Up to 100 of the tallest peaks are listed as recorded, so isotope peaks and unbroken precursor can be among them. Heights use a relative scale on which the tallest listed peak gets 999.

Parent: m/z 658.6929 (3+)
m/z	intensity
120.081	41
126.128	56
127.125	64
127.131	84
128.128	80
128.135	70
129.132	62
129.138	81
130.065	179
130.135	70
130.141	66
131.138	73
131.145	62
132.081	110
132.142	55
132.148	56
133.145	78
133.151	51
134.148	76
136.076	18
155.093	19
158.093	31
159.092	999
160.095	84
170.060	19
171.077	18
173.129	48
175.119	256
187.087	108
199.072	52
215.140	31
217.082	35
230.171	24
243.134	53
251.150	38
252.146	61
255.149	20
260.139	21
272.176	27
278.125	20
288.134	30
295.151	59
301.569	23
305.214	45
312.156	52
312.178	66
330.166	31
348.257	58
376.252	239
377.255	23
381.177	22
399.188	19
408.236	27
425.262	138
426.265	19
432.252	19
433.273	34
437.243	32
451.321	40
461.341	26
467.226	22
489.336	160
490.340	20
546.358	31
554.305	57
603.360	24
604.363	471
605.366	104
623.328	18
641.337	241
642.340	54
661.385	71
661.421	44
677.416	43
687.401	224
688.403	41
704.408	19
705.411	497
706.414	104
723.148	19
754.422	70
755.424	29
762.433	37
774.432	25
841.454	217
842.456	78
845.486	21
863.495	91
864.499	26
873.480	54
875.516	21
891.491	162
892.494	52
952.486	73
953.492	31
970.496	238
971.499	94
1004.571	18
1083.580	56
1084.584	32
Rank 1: [+304.2071]-AIDTWIESISELHR
Probability: 0.99
Molecular formula: C82[13C]7H141N21[15N]2O27 | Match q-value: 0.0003 | From protein: Intraflagellar transport protein 46 homolog (Ift46, Q6AXQ9) | Location: 175-188 | Protein's organism: Rattus norvegicus | Observed mass: 1973.057 Da | Order not shown by the fragments: none
Marked peaks:
y(1): 175.119
y(2): 312.178
y(3): 425.262
y(4): 554.305
y(5): 641.337
y(6): 754.422
y(7): 841.454
y(8): 970.496
y(9): 1083.580
b(1): 376.252
b(2): 489.336
b(3): 604.363
b(4): 705.411
b(5): 891.491
b(6): 1004.571
y(1)-NH3: 158.093
y(2)-NH3: 295.151
y(3)-NH3: 408.236
y(5)-H2O: 623.328
y(8)-H2O: 952.486
b(4)-H2O: 687.401
b(5)-H2O: 873.480
a(1): 348.257
a(2): 461.341
a(4): 677.416
a(5): 863.495
int. DT-H2O: 199.072
int. IE-CO: 215.140
int. DT: 217.082
int. IE: 243.134
int. LH: 251.150
int. TW-CO: 260.139
int. TW: 288.134
int. IDT-H2O: 312.156
int. IDT: 330.166
int. SELH: 467.226
W immonium: 159.092
whole tag: 305.214
reporter: 126.128
reporter: 127.125
reporter: 127.131
reporter: 128.128
reporter: 128.135
reporter: 129.132
reporter: 129.138
reporter: 130.135
reporter: 130.141
reporter: 131.138
reporter: 131.145
reporter: 132.142
reporter: 132.148
reporter: 133.145
reporter: 133.151
reporter: 134.148
W immonium M+1: 160.095
b(1) M+1: 377.255
y(3) M+1: 426.265
b(2) M+1: 490.340
b(3) M+1: 605.366
y(5) M+1: 642.340
b(4)-H2O M+1: 688.403
b(4) M+1: 706.414
y(6) M+1: 755.424
y(7) M+1: 842.456
a(5) M+1: 864.499
b(5) M+1: 892.494
y(8)-H2O M+1: 953.492
y(8) M+1: 971.499
y(9) M+1: 1084.584

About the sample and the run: The sample under study is from Rattus norvegicus. Conditions of this sample: material: whole brain. Protein cleavage by trypsin. Instrument: Orbitrap Fusion; fragmentation: HCD.